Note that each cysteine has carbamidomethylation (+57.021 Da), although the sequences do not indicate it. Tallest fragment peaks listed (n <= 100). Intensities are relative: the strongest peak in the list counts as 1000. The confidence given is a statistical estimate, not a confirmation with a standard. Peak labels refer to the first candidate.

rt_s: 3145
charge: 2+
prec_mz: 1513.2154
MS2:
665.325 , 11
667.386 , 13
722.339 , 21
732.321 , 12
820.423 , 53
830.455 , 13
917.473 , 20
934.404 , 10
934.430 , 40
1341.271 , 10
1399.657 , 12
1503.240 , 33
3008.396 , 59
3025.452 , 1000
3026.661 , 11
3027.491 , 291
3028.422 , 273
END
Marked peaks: {"665.325": "y6", "722.339": "y7", "934.430": "y9", "1399.657": "y29++", "667.386": "b7", "830.455": "b8", "917.473": "b9"}
Sequence: INPVATAYSTAGAIGGWDSSTAPN(deam)GSWSASK
P(correct): 55%
Other possibilities: none
Observed mass: 3024.416 Da

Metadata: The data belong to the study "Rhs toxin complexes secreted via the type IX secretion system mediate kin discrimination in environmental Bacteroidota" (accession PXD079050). The sample was prepared from Chryseobacterium nematophagum. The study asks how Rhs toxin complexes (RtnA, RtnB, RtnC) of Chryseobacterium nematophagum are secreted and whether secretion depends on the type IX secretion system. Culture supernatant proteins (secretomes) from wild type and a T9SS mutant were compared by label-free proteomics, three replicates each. The peptides result from digestion with trypsin. The instrument in this experiment was timsTOF HT.